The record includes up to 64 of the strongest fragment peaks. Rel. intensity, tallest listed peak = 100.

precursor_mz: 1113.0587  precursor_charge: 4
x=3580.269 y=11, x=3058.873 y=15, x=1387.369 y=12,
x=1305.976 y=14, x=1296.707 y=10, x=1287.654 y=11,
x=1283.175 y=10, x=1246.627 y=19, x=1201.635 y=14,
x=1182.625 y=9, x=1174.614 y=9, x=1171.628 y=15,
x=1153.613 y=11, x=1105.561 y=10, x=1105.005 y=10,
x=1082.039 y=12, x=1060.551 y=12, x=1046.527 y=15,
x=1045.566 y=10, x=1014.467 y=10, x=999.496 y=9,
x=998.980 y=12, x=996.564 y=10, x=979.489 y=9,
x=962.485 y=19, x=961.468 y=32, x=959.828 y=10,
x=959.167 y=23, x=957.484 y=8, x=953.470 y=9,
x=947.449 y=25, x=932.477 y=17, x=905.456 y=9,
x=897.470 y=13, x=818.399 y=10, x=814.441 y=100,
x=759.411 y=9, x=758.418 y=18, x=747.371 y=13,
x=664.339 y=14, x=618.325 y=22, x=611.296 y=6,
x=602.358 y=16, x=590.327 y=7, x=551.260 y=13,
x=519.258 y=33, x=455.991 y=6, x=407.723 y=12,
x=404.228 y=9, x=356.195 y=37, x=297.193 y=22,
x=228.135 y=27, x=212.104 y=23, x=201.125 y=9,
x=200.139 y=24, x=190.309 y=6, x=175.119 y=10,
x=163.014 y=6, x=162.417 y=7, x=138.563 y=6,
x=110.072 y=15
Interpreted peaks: 175.119 y1+, 200.139 a2+, 201.125 internal SI, 228.135 b2+, 356.195 b3+, 404.228 y3+, 407.723 y7++, 519.258 b4+, 590.327 a5+, 602.358 y5+, 618.325 b5+, 747.371 b6+, 814.441 y7+, 818.399 b7+, 947.449 b8+, 961.468 y8+, 1046.527 b9+, 1060.551 y9+, 1246.627 b11+, 1287.654 y23++
Putative IDs:
1. [Carbamidomethyl]-GLQYVEAEVSINEDGTLFDGRPIESLSLIDAVM[Oxidation]PDVVQTR, 40%
2. something else, 60%

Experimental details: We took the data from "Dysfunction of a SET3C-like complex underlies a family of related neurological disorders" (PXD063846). The sample derives from Mus musculus. Conditions of this sample: strain: Flp-In T-REx 293; material: cells; genotype: TBLR1 knockout; treatment: bait: wild-type TBLR1-mCherry. The proteins underwent trypsin digestion. Fragmentation was done with HCD.